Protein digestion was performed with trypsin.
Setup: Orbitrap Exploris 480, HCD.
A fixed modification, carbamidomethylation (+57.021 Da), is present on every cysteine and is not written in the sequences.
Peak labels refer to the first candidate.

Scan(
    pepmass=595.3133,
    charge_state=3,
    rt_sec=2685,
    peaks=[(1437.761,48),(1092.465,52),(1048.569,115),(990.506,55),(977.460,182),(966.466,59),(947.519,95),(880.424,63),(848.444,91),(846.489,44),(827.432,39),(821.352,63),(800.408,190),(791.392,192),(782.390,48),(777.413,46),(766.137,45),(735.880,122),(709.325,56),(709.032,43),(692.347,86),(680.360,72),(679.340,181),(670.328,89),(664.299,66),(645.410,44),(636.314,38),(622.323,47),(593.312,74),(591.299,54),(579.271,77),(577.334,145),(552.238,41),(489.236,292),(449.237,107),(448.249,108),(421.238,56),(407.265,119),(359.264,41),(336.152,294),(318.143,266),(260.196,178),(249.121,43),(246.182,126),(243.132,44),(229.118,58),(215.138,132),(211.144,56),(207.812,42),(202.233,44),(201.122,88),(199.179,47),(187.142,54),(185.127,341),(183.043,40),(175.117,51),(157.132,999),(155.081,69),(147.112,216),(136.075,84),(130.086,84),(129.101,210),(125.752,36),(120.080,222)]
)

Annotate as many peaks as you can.
y1 +K	147.112
y2 +V	246.182
y3 +L	359.264
y5 +SM	577.334
y9	947.519
y10 +T	1048.569
y11++ +H	593.312
y13++ +N[+0.9840]G	679.340
y14++ +L	735.880
y15++ +E	800.408
b2 +AI	185.127
y1-H2O	129.101
y1-NH3	130.086
y13-H2O++	670.328
y15-H2O++	791.392
a2	157.132
int. LN[+0.9840]-CO	201.122
int. IE-CO	215.138
int. LN[+0.9840]	229.118
int. IE	243.132

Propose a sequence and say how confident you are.
AIELN[+0.9840]GHTADIASMLVK
Confidence in the match: 0.90

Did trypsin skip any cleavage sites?
Zero.

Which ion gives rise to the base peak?
The peak at m/z 157.132 is the ion a2, which here means the first 2 residues (AI), charge 1+, minus CO.

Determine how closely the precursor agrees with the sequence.
The error is -0.3 ppm, given a calculated m/z of 595.3135.